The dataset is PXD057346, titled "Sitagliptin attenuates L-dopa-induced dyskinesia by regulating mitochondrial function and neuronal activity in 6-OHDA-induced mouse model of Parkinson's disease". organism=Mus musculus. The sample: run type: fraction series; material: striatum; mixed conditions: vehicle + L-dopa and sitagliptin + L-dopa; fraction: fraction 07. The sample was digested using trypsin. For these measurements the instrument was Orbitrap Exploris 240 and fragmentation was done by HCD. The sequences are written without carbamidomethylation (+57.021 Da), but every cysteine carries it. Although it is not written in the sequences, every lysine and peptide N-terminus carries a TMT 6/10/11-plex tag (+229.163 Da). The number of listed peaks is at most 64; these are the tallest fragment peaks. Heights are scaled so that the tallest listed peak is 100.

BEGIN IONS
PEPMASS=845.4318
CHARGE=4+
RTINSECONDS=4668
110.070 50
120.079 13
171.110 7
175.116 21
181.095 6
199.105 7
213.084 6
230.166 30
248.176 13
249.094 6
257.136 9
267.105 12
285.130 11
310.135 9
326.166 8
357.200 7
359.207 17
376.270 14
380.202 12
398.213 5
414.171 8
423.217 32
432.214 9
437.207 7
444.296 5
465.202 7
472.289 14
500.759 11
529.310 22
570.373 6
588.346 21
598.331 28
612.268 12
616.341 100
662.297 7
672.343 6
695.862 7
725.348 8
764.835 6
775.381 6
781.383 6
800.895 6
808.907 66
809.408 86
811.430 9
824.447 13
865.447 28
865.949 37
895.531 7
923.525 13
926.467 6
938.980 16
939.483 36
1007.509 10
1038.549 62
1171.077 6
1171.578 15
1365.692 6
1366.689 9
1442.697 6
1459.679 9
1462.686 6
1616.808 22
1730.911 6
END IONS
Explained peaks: 175.116: y_1 +R, 432.214: y_3 +QE, 662.297: y_5 +TE, 775.381: y_6 +L, 695.862: y_9²⁺ +EEK, 1616.808: y_11 +PE, 808.907: y_11²⁺, 865.447: y_12²⁺ +L, 938.980: y_13²⁺ +F, 1007.509: y_14²⁺ +H, 1171.077: y_17²⁺ +PTE, 359.207: b_1 +E, 472.289: b_2 +I, 529.310: b_3 +G, 616.341: b_4 +S, 923.525: b_7 +PPL, 1038.549: b_8 +D, 1365.692: b_11 +PTE, 598.331: b_4-H2O, 444.296: a_2, 588.346: a_4, 895.531: a_7, 171.110: int IG, 181.095: int PT-H2O, 199.105: int PT, 213.084: int DP, 249.094: int EH-H2O, 257.136: int HF-CO, 267.105: int EH, 285.130: int HF, 326.166: int PLD, 398.213: int HFL, 414.171: int EHF, 423.217: int PPLD, 465.202: int PTEH, 612.268: int PTEHF, 725.348: int PTEHFL, 110.070: immonium H, 120.079: immonium F, 230.166: intact tag, 809.408: y_11²⁺ iso1, 865.949: y_12²⁺ iso1, 1171.578: y_17²⁺ iso1, 1366.689: b_11 iso1
Proposed sequence: EIGSPPLDPTEHFLPEEEKLTEQER
How sure: 0.99
Mods: only the fixed ones
Mass error: -12.3 ppm
Explained intensity: 82%
Backbone bonds with an ion: 15 of 24
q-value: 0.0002
Measured neutral mass: 3377.698 Da